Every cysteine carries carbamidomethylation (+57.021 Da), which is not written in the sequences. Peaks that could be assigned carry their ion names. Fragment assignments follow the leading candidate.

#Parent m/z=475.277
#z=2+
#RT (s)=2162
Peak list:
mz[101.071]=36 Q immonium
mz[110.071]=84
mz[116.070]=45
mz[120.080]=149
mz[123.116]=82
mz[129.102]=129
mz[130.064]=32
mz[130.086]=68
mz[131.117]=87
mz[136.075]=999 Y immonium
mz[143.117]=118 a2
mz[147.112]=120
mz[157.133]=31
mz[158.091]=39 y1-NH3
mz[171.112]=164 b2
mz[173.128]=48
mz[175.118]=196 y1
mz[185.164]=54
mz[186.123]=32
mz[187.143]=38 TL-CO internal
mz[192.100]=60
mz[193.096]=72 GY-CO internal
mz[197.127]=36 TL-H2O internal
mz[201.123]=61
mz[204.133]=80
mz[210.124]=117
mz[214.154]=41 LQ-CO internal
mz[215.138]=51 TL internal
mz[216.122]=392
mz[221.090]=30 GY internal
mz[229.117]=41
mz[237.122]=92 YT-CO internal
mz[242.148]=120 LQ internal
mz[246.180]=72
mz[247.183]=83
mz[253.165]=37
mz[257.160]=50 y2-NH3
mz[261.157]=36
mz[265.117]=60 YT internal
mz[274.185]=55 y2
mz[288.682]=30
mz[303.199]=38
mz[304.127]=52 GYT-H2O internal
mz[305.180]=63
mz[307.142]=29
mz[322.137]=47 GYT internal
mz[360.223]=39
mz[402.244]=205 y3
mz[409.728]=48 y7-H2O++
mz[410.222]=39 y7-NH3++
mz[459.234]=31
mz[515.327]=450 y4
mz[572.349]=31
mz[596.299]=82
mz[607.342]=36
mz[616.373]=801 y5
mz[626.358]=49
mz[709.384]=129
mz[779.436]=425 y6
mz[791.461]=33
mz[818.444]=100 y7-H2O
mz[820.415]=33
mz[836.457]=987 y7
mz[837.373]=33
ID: LGYTLQVR
Estimated probability: 0.99
PTMs: none
Formula: C43H72N12O12
Explained intensity: 67%
Backbone bonds with an ion: 7 of 7
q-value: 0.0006

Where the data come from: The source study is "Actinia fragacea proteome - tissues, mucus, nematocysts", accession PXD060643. This one is from Actinia fragacea. Experimental condition: extract: SDT buffer protein extract, trypsin digest. Peptides were generated by digestion with trypsin. The instrument was Q Exactive HF.